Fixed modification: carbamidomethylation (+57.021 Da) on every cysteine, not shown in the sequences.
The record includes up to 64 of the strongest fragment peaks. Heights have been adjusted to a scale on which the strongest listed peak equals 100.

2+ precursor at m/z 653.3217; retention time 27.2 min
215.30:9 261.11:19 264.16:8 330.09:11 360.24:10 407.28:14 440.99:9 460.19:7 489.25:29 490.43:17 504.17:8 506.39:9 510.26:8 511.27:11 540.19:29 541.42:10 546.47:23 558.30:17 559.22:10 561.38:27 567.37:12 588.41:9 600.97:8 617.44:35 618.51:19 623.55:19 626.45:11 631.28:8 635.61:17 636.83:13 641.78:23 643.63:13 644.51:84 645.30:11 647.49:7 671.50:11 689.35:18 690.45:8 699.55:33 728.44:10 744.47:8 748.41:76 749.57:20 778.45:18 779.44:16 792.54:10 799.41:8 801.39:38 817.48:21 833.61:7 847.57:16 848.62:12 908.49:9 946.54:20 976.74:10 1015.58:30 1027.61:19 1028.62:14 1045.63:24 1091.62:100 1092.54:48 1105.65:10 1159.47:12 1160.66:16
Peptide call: TIDEVMQEVNK [confident, 99%]
Modifications: none | Explained intensity: 54% | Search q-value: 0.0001 | Measured neutral mass: 1304.629 Da | Order not fixed by the main ion series: T1-I2, D3-E4
Fragment matches: y2 = 261.11; y3 = 360.24; y4 = 489.25; y5 = 617.44; y6 = 748.41; y7 = 847.57; y9 = 1091.62; y9²⁺ = 546.47; b2 = 215.30; b5 = 558.30; b6 = 689.35; b7 = 817.48; b8 = 946.54; b9 = 1045.63; b10 = 1159.47; b7-H2O = 799.41; b9-H2O = 1027.61; p-H2O²⁺ = 644.51; y5+i = 618.51; b6+i = 690.45; y6+i = 749.57; b9-H2O+i = 1028.62; y9+i = 1092.54

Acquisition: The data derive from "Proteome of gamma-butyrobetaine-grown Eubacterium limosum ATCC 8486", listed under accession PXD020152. The sample originates from Eubacterium limosum. Sample details: strain: ATCC 8486; genome: CP019962.1; material: cells; treatment: gamma-butyrobetaine as growth substrate; dose: 50 mM; medium: defined anaerobic low salt medium. Proteins were digested with trypsin. Spectra from Orbitrap Fusion. Fragment m/z values are accurate only to about 0.5.